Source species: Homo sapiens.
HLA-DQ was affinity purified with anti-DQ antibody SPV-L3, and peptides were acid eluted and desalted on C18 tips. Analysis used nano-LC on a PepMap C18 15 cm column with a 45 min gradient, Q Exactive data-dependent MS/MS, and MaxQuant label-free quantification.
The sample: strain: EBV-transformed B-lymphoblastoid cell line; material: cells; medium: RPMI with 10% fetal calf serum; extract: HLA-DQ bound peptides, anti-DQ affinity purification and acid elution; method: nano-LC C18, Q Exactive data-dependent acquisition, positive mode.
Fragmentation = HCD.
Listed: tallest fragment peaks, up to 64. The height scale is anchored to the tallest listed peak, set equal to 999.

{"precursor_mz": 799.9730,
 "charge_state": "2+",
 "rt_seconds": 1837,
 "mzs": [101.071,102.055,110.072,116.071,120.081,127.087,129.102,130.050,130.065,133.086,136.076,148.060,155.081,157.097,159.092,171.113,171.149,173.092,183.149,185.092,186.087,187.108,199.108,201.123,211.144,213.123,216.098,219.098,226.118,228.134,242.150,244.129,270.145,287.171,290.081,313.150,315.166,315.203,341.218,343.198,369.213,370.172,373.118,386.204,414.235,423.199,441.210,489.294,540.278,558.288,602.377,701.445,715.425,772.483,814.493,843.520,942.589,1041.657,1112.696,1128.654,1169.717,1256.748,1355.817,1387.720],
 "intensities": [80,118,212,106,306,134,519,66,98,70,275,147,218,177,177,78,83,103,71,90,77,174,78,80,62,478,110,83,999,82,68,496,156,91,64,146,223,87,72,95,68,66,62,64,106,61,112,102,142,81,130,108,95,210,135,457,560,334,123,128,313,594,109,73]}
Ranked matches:
* GSVVSGAVVAAVIWRK (confidence 0.99)
Mods: none
Error: +0.6 ppm
Intensity explained: 58%
From protein: HLA class I histocompatibility antigen, alpha chain E (HLA-E, P13747)
Residues: 316-331
Species: Homo sapiens
Measured neutral mass: 1597.931 Da
Stretches of unproven order: G1-V3, W14-K16
Peak assignments:
y1-18: 129.102
W immonium: 159.092
int(AV): 171.113
int(SV): 187.108
int(SGA): 216.098
b3-18: 226.118
int(GAV): 228.134
int(VAA): 242.150
b3: 244.129
int(VSGA): 315.166
a4: 315.203
int(AVVA): 341.218
b4: 343.198
y3: 489.294
b7-18: 540.278
b7: 558.288
y4: 602.377
y5: 701.445
y6: 772.483
y7: 843.520
y8: 942.589
y9: 1041.657
y10: 1112.696
y11: 1169.717
y12: 1256.748
y13: 1355.817